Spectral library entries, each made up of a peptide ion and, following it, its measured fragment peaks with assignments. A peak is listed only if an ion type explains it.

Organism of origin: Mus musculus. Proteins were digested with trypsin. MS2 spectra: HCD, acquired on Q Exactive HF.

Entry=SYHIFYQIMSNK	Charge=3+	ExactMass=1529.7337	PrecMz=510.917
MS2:
pico 110.071 intens. 18 imm H
pico 120.081 intens. 28 imm F
pico 129.102 intens. 58 y1-18
pico 130.086 intens. 7 y1-17
pico 136.076 intens. 100 imm Y
pico 147.113 intens. 11 y1
pico 223.107 intens. 4 a2
pico 223.155 intens. 5 internal HI-28
pico 244.128 intens. 8 y2-17
pico 251.150 intens. 8 internal HI
pico 261.156 intens. 19 y2
pico 292.129 intens. 5 internal YQ
pico 331.161 intens. 5 y3-17
pico 348.187 intens. 37 y3
pico 370.147 intens. 8 b3-18
pico 388.161 intens. 43 b3
pico 461.217 intens. 6 y4-18
pico 473.251 intens. 6 a4
pico 479.228 intens. 49 y4
pico 501.245 intens. 33 b4
pico 592.312 intens. 39 y5
pico 620.316 intens. 7 a5
pico 648.312 intens. 35 b5
pico 703.343 intens. 16 y6-17
pico 720.365 intens. 4 y6
pico 783.378 intens. 4 a6
pico 811.374 intens. 16 b6
pico 939.430 intens. 9 b7
Confidence: secure

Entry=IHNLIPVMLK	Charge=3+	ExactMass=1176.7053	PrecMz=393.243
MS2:
pico 84.081 intens. 8 imm K-17
pico 86.097 intens. 100 imm L/I
pico 110.071 intens. 7 imm H
pico 129.102 intens. 18 y1-18
pico 130.086 intens. 7 y1-17
pico 147.112 intens. 16 y1
pico 169.133 intens. 19 internal PV-28
pico 197.128 intens. 39 internal PV
pico 211.145 intens. 3 internal IP
pico 217.134 intens. 7 internal ML-28
pico 223.157 intens. 2 a2
pico 231.116 intens. 3 internal VM
pico 242.187 intens. 2 y2-18
pico 245.132 intens. 2 internal ML
pico 251.149 intens. 38 b2
pico 252.109 intens. 3 internal HN
pico 260.197 intens. 11 y2
pico 294.182 intens. 16 y5^2
pico 328.168 intens. 27 internal PVM
pico 347.184 intens. 4 b3-18
pico 365.193 intens. 64 b3
pico 391.237 intens. 22 y3
pico 441.250 intens. 7 internal IPVM
pico 450.281 intens. 13 a4
pico 478.277 intens. 50 b4
pico 490.305 intens. 10 y4
pico 587.358 intens. 48 y5
pico 591.364 intens. 3 b5
Confidence: secure

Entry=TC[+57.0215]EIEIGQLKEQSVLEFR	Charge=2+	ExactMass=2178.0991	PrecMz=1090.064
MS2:
pico 175.119 intens. 14 y1
pico 262.085 intens. 9 b2
pico 322.188 intens. 35 y2
pico 391.127 intens. 41 b3
pico 504.206 intens. 12 b4
pico 564.315 intens. 12 y4
pico 615.237 intens. 16 b5-18
pico 633.251 intens. 28 b5
pico 750.418 intens. 11 y6
pico 773.936 intens. 11 y13^2
pico 838.453 intens. 14 y14^2
pico 878.471 intens. 20 y7
pico 951.023 intens. 12 y16-17^2
pico 1007.503 intens. 36 y8
pico 1081.542 intens. 12 precursor-17^2
pico 1135.606 intens. 35 y9
pico 1248.683 intens. 24 y10
pico 1376.752 intens. 15 y11
pico 1433.772 intens. 100 y12
pico 1546.836 intens. 34 y13
pico 1675.884 intens. 31 y14
pico 1788.988 intens. 11 y15
Confidence: probable

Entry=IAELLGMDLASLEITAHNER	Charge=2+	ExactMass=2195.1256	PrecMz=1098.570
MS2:
pico 157.134 intens. 8 a2
pico 175.118 intens. 21 y1
pico 185.128 intens. 29 b2
pico 197.129 intens. 8 internal IT-18
pico 201.088 intens. 10 internal AE
pico 215.138 intens. 8 internal IT
pico 227.175 intens. 7 internal LL
pico 243.134 intens. 14 internal EL
pico 314.171 intens. 92 b3
pico 356.219 intens. 9 internal ELL
pico 399.259 intens. 14 a4
pico 418.202 intens. 11 y3
pico 427.255 intens. 50 b4
pico 512.344 intens. 10 a5
pico 540.343 intens. 9 b5
pico 555.261 intens. 28 y4
pico 597.360 intens. 10 b6
pico 626.305 intens. 21 y5
pico 727.346 intens. 38 y6
pico 840.432 intens. 30 y7
pico 843.423 intens. 15 b8
pico 969.473 intens. 30 y8
pico 1082.560 intens. 26 y9
pico 1169.586 intens. 65 y10
pico 1240.630 intens. 65 y11
pico 1353.711 intens. 47 y12
pico 1468.740 intens. 53 y13
pico 1599.766 intens. 30 y14
pico 1656.801 intens. 100 y15
pico 1769.893 intens. 28 y16
Confidence: secure

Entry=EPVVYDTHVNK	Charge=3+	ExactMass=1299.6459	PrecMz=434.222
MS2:
pico 102.055 intens. 31 a1
pico 110.071 intens. 25 imm H
pico 129.102 intens. 100 y1-18
pico 130.087 intens. 45 y1-17
pico 136.076 intens. 82 imm Y
pico 147.113 intens. 79 y1
pico 209.092 intens. 55 b2-18
pico 261.155 intens. 19 y2
pico 299.669 intens. 18 y5^2
pico 360.223 intens. 16 y3
pico 438.715 intens. 36 y7^2
pico 453.210 intens. 15 internal DTHV
pico 488.247 intens. 12 y8^2
pico 497.285 intens. 12 y4
pico 598.333 intens. 22 y5
pico 713.359 intens. 42 y6
pico 876.425 intens. 41 y7
Confidence: secure